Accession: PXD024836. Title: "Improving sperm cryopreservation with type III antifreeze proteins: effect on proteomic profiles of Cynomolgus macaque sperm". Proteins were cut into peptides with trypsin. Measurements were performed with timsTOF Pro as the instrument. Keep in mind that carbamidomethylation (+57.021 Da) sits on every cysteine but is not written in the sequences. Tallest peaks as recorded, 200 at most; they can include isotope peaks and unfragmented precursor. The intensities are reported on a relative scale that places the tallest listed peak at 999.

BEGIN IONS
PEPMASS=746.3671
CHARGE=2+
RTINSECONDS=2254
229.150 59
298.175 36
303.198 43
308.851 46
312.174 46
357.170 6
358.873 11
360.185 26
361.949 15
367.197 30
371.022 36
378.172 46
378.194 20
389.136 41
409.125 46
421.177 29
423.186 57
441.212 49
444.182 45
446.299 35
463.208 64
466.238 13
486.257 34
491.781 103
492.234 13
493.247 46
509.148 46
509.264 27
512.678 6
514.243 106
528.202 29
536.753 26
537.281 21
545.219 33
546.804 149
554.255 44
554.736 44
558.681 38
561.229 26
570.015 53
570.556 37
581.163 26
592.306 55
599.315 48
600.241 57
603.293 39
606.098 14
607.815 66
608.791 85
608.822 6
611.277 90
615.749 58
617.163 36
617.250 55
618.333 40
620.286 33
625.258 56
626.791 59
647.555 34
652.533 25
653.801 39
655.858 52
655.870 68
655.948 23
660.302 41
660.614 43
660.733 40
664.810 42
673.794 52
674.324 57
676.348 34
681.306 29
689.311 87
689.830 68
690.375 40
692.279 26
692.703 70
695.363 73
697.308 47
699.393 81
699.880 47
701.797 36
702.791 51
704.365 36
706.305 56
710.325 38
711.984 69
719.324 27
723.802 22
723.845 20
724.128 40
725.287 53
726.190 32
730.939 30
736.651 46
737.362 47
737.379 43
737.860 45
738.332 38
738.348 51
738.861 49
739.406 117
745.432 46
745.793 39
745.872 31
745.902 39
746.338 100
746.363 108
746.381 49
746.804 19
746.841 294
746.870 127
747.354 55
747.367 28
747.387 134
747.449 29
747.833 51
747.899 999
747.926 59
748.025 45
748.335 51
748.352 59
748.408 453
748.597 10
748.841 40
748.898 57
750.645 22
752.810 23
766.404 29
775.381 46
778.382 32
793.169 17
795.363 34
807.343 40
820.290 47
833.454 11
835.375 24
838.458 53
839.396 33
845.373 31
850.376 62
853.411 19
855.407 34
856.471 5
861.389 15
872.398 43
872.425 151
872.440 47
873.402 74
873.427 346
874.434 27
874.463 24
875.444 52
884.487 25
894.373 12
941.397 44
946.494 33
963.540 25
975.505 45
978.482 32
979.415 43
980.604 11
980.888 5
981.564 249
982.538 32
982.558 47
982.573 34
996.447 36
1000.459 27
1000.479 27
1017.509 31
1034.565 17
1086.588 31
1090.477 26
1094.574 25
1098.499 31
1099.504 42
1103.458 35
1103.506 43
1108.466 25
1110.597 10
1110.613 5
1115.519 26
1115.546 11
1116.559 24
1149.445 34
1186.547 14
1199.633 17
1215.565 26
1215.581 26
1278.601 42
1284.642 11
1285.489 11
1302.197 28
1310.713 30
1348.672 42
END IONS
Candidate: IYTNQPTAQYHR
Confidence: 80%
Runners-up: something else - 20%
Measured neutral mass: 1490.720 Da
Assigned peaks: y2 at 312.174, b3-H2O at 360.185, b3 at 378.194, b4 at 492.234, y4 at 603.293, y5 at 674.324, y11-NH3^2 at 681.306, y11^2 at 689.830, parent-H2O^2 at 737.362, parent-H2O^2 13C at 737.860, parent^2 at 746.363, y6 at 775.381, y7-NH3 at 855.407, b8-NH3 at 872.425, y7 at 872.440, b9-NH3 at 1000.459, y8 at 1000.479, b9 at 1017.509, y10 at 1215.581